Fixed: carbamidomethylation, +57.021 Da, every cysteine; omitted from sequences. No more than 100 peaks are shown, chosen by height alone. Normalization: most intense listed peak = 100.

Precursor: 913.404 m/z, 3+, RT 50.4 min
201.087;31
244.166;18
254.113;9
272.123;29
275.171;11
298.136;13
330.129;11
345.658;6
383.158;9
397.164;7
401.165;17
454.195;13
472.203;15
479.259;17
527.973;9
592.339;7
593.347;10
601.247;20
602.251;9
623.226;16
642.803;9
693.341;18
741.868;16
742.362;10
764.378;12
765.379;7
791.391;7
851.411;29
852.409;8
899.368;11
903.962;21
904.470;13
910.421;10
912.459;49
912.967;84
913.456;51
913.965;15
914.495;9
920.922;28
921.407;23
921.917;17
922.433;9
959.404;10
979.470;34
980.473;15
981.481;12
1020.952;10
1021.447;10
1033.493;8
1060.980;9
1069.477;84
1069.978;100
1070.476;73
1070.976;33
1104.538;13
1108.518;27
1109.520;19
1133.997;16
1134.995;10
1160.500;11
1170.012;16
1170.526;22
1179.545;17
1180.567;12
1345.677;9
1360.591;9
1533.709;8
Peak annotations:
* 201.087 = b2
* 244.166 = y2
* 254.113 = b3-H2O
* 272.123 = b3
* 330.129 = internal-EAE
* 383.158 = b4-H2O
* 401.165 = b4
* 454.195 = b5-H2O
* 472.203 = b5
* 601.247 = b6
* 602.251 = b6 M+1
* 693.341 = y7
* 764.378 = y8
* 765.379 = y8 M+1
* 851.411 = y9
* 852.409 = y9 M+1
* 920.922 = y20++
* 979.470 = y11
* 980.473 = y11 M+1
* 981.481 = y11 M+2
* 1020.952 = y22++
* 1021.447 = y22++ M+1
* 1069.477 = y23++
* 1069.978 = y23++ M+1
* 1070.476 = y23++ M+2
* 1070.976 = y23++ M+3
* 1108.518 = y12
* 1109.520 = y12 M+1
* 1133.997 = y24++
* 1160.500 = y25-H2O++
* 1179.545 = y13
Hits: {"EAAEAEPAEPSSPAAEAEGASASSTSSPK with a sodium ion in place of a proton (+21.982 Da) (unlocalised)": "highly likely"}
Measured neutral mass: 2737.190 Da

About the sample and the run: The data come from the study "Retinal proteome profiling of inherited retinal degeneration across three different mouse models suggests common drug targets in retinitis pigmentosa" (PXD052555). Origin (species): Mus musculus. The sample: material: retina; genotype: wild type; health: healthy; time: postnatal day 38; setting: dark rearing to postnatal day 28, then cyclic light rearing for 9 days; sex: male. Digested with trypsin. Instrument: Q Exactive; fragmentation: HCD.